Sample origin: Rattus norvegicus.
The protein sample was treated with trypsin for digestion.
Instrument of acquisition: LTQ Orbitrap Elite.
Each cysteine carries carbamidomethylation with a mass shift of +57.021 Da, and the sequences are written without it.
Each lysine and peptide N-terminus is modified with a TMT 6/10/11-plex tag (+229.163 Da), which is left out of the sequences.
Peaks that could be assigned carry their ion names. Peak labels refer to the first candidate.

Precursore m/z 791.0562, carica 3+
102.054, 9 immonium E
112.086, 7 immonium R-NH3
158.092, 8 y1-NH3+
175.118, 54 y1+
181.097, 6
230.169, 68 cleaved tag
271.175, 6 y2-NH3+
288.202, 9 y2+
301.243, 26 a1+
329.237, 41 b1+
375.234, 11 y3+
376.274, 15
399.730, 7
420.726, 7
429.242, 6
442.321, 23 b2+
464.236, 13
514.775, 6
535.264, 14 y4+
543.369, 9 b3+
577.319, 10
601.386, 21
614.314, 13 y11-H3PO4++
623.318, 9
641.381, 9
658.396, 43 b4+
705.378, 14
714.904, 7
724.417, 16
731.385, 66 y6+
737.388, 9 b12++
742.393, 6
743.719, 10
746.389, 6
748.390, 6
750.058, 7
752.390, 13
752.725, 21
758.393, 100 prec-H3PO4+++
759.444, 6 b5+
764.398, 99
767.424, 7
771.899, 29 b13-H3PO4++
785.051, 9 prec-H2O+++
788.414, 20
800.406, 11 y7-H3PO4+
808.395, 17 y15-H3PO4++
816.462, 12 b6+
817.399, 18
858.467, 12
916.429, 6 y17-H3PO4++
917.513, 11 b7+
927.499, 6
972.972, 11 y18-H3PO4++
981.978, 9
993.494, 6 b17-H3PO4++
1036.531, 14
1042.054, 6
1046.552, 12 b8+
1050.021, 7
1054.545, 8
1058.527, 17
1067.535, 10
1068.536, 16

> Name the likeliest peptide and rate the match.
  VLTDTGTESSPRS(+79.97)PVCSLR	85%
  VLTDTGTESS(+79.97)PRSPVCSLR	10%
Too few site-determining ions to place the modification firmly.

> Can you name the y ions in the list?
y1, y2, y3, y4 and y6.